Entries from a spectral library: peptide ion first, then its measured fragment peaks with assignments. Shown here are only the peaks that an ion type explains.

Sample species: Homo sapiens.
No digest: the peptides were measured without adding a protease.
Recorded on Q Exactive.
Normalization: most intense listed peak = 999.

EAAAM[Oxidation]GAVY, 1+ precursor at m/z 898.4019
[205.064,83][internal-M[Oxidation]G] [219.081,87][internal-AM[Oxidation]] [276.102,208][internal-AM[Oxidation]G] [290.117,56][internal-AAM[Oxidation]] [325.151,181][b4-H2O]
[343.162,102][b4] [347.139,147][internal-AAM[Oxidation]G] [361.155,50][internal-AAAM[Oxidation]] [375.172,185][internal-M[Oxidation]GAV] [472.182,270][b5-H2O]
[490.198,223][b5] [529.207,617][b6-H2O] [547.221,322][b6] [554.257,371][b7-CH4SO] [556.247,158][y5]
[590.263,152][a7] [600.243,663][b7-H2O] [618.254,999][b7] [627.282,88][y6] [653.328,334][b8-CH4SO]
[689.325,170][a8] [699.313,168][b8-H2O] [717.324,753][b8]
Reliability: 0.99

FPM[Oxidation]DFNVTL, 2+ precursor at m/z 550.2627
[132.102,357][y1] [215.139,135][y2-H2O] [233.149,697][y2] [245.129,56][b2] [360.121,141][internal-PM[Oxidation]D]
[479.196,56][a4] [507.189,275][b4] [621.232,192][internal-PM[Oxidation]DFN] [654.258,125][b5] [704.303,156][b6-CH4SO]
[720.300,140][internal-PM[Oxidation]DFNV] [750.299,55][b6-H2O] [751.276,70][b6-NH3] [768.303,999][b6] [791.399,55][y7-CH4SO]
[839.373,132][a7] [867.371,282][b7]
Reliability: 0.99

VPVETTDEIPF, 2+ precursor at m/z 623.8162
[166.086,202][y1] [169.133,23][a2] [197.128,39][b2] [263.139,999][y2] [326.171,69][internal-PVE]
[425.239,38][b4] [427.219,44][internal-PVET] [447.169,19][internal-ETTD] [487.250,23][y4-H2O] [526.290,24][b5]
[528.268,21][internal-PVETT] [643.293,50][internal-PVETTD] [742.361,113][b7] [843.409,56][a8] [853.397,50][b8-H2O]
[871.404,325][b8] [956.492,45][a9] [966.476,23][b9-H2O] [984.484,84][b9]
Reliability: 0.99

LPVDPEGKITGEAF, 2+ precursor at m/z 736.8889
[120.079,400][imm. F] [166.087,188][y1] [183.149,200][a2] [211.144,275][b2] [237.123,132][y2]
[312.155,441][internal-PVD] [412.219,136][internal-PEGK] [425.239,435][b4] [524.767,68][y10^2] [623.311,999][y12-NH3^2]
[654.339,92][b13^2] [680.339,166][y13^2] [951.470,132][y9] [1048.533,944][y10] [1163.553,446][y11]
[1262.626,167][y12] [1472.763,409][p]
Reliability: 0.99